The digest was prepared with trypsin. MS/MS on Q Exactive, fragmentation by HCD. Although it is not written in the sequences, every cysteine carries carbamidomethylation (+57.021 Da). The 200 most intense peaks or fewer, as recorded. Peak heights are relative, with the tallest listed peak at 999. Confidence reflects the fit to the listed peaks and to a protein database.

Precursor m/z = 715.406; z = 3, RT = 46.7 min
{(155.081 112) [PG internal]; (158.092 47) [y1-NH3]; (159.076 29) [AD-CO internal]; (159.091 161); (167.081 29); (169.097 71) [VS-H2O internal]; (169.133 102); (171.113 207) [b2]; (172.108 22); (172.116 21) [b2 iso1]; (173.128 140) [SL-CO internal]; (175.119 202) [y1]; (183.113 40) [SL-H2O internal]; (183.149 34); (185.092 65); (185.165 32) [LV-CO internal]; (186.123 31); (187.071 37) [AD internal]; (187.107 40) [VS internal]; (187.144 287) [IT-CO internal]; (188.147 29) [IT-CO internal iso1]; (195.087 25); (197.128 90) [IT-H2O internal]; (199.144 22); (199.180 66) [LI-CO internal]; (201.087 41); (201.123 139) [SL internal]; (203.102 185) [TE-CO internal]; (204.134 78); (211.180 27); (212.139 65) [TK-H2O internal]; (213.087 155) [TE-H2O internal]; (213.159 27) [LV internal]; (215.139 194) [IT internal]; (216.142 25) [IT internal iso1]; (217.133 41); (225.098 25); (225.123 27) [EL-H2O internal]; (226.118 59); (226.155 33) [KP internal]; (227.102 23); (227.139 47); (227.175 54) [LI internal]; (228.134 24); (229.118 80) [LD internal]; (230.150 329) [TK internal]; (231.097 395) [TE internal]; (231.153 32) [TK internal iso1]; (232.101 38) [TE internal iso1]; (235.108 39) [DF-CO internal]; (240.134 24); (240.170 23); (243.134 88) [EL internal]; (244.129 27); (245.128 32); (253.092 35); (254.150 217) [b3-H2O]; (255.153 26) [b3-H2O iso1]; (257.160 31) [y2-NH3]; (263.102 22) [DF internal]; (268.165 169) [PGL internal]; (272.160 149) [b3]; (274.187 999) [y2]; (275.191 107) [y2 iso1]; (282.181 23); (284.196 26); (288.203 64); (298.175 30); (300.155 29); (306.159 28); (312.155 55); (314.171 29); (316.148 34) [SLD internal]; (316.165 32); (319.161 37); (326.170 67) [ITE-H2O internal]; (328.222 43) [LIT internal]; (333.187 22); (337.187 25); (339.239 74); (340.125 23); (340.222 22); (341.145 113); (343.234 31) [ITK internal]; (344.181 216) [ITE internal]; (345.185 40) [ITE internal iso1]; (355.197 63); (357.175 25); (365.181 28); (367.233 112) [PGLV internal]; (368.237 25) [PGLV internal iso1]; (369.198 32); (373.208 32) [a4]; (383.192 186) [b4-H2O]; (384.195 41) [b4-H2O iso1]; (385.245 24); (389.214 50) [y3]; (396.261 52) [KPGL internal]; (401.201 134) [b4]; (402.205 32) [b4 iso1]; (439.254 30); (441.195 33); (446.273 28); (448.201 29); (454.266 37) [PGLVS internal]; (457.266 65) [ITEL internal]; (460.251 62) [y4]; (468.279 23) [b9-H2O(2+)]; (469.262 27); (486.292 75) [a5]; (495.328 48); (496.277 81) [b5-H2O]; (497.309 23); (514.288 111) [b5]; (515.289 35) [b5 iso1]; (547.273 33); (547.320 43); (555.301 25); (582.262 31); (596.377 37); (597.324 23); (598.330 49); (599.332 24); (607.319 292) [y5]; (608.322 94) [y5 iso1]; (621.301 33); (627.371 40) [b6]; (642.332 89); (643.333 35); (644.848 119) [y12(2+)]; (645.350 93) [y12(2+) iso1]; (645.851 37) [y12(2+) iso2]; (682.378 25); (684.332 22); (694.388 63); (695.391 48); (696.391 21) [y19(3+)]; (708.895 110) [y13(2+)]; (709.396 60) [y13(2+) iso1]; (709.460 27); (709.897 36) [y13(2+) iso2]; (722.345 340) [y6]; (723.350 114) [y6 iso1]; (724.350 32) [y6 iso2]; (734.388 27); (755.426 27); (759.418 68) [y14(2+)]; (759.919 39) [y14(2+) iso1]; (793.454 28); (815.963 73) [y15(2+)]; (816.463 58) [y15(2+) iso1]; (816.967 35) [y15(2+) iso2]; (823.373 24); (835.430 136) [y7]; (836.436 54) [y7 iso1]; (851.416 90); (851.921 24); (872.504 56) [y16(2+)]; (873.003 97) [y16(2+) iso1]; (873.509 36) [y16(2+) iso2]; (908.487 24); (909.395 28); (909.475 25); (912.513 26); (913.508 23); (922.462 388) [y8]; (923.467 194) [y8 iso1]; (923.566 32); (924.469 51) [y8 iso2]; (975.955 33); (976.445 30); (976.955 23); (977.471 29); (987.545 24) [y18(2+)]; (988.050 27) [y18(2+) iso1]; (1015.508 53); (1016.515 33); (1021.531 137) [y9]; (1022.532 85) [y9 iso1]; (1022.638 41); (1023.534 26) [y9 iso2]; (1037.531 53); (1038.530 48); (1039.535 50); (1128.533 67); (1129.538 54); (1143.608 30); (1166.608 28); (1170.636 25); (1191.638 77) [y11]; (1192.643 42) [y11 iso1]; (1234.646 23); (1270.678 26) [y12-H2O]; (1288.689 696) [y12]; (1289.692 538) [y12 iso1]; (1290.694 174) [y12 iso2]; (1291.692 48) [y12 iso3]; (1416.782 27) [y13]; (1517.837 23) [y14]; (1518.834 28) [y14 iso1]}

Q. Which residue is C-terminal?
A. Arginine, i.e. R.

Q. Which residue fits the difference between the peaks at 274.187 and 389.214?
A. A residue mass of 115.027, that of aspartate (D), matches the observed gap of 115.027.

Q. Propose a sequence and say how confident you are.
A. GITELITKPGLVSLDFADVR
Estimated confidence: 99%